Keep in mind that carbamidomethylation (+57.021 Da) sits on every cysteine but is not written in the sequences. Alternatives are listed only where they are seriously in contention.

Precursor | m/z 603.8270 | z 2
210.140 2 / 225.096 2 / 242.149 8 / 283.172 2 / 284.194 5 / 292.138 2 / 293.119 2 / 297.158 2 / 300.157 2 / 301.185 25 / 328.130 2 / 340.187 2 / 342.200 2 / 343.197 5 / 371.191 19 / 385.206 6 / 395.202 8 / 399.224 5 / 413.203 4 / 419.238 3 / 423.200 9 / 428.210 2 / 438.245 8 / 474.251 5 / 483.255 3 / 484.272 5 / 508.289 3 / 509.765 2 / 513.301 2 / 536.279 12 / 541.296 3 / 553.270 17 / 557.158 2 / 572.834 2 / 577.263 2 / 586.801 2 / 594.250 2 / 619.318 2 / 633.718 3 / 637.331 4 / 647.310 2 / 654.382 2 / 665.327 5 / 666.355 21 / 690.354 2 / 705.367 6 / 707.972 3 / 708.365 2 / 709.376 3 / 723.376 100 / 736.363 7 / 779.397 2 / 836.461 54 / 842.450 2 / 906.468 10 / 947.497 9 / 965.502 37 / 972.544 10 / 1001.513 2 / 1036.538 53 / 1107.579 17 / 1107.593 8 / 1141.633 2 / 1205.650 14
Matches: {"VAAELGLDHPGK": "99%"}
Chemical formula: C53H87N15O17
Calculated mass: 1205.6404 Da
Share of listed intensity explained: 77%
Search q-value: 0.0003
Protein: Uridine phosphorylase 1 (Upp1, P52624)
Taxon: Mus musculus
Cleavage: one end was not made by the enzyme
Ions assigned: 242.149 -> b3, 284.194 -> internal-LGL, 292.138 -> internal-HPG, 300.157 -> internal-ELG, 301.185 -> y3, 343.197 -> a4, 371.191 -> b4, 385.206 -> internal-AAEL, 399.224 -> internal-LGLD, 423.200 -> internal-GLDH, 438.245 -> y4, 474.251 -> y9-18^2+, 483.255 -> y9^2+, 484.272 -> b5, 509.765 -> y10-18^2+, 513.301 -> a6, 541.296 -> b6, 553.270 -> y5, 654.382 -> b7, 666.355 -> y6, 705.367 -> y7-18, 723.376 -> y7, 836.461 -> y8, 906.468 -> b9, 947.497 -> y9-18, 965.502 -> y9, 1036.538 -> y10, 1107.579 -> y11

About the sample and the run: Source species: Mus musculus. Recorded for this sample: treatment: proximity-dependent biotinylation of Lima1 interactors; extract: anti-biotin antibody enrichment of biotinylated peptides. The proteins had been digested by trypsin. Mass spectrometer: timsTOF Pro. Fragments with a clear isotope pattern were recalculated as singly charged ions.